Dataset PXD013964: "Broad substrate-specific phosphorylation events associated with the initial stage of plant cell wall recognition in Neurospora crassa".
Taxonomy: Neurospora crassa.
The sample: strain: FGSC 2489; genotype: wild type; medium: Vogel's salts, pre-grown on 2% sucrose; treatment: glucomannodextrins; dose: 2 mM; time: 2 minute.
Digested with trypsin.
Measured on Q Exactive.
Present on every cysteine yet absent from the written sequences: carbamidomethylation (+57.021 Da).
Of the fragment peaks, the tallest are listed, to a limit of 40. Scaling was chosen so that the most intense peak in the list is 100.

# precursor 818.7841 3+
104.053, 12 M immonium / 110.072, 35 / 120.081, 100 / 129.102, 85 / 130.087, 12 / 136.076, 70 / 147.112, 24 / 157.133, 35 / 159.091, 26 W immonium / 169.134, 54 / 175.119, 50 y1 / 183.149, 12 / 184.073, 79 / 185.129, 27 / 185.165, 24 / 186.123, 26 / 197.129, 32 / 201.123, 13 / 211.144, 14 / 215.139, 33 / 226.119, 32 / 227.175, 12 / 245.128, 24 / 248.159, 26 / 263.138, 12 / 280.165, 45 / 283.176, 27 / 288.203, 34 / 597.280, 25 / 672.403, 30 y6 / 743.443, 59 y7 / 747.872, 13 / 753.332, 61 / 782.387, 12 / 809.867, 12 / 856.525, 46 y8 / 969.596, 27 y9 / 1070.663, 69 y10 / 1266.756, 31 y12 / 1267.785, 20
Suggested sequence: WTAVNALDLGM[Oxidation]PVTLIAE[Methyl]AVLAR - doubtful
Precursor neutral mass: 2453.330 Da